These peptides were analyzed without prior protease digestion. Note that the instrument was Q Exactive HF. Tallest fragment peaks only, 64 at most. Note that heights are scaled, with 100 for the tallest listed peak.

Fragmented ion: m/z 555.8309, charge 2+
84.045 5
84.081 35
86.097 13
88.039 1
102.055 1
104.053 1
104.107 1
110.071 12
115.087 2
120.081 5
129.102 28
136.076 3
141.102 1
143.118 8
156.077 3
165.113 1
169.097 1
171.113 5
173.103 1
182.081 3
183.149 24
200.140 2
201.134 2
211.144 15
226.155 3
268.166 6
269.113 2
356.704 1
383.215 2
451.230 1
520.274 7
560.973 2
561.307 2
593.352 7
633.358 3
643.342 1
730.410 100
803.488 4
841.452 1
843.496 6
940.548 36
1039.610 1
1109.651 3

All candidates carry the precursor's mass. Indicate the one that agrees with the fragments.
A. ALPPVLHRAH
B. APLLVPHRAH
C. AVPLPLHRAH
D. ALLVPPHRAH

Final answer: C, AVPLPLHRAH.

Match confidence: confident
Assignments: 156.077 y1, 383.215 y3, 520.274 y4, 633.358 y5, 730.410 y6, 843.496 y7, 940.548 y8, 1039.610 y9, 171.113 b2, 268.166 b3, 143.118 a2, 183.149 internal PL-28, 211.144 internal PL, 86.097 imm(L/I), 110.071 imm(H)